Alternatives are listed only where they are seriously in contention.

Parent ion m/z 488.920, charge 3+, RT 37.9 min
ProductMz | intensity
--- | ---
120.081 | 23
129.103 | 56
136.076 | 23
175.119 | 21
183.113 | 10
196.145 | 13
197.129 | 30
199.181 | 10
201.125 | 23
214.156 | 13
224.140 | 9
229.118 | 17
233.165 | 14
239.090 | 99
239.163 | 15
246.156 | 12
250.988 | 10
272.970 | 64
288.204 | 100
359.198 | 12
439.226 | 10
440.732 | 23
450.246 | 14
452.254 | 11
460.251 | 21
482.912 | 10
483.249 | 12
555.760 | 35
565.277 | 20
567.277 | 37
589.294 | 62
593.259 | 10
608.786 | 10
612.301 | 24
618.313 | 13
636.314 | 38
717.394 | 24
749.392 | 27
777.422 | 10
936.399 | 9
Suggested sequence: QLLDDYKEGDLR, 90%
Molecular formula: C63H101N17O23; Matched intensity: 48%; Bond coverage: 8 of 11; Neutral mass: 1463.738 Da; Stretches of unproven order: Q1-L2, G9-D10
Peak annotations: {"136.076": "immonium Y", "175.119": "y1", "201.125": "internal LD-CO", "214.156": "a2", "224.140": "b2-H2O", "229.118": "internal LD", "288.204": "y2", "359.198": "y6++", "440.732": "y7++", "452.254": "b4-H2O", "460.251": "y4", "482.912": "prec-H2O+++", "483.249": "prec-NH3+++", "555.760": "y9++", "567.277": "b5-H2O", "589.294": "y5", "612.301": "y10++", "717.394": "y6"}

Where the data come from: Derived from Homo sapiens. The peptide ions were fragmented by HCD.